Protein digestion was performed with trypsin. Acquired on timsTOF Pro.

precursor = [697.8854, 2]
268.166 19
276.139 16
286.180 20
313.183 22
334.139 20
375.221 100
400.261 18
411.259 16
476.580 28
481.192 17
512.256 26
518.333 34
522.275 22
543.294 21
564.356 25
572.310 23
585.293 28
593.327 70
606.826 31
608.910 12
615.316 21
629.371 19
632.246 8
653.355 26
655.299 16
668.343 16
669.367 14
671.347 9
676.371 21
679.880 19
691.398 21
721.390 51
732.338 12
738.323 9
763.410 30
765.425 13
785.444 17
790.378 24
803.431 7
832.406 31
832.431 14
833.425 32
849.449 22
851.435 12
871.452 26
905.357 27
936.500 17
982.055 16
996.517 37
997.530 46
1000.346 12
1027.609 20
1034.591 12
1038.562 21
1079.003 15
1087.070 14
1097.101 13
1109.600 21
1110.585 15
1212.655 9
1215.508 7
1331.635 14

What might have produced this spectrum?
1. ALTLFQQAFDLK [99%]

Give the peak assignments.
268.17: b3-H2O
286.18: b3
334.14: AFD internal
375.22: y3
593.33: y5
721.39: y6
849.45: y7
996.52: y8
1109.60: y9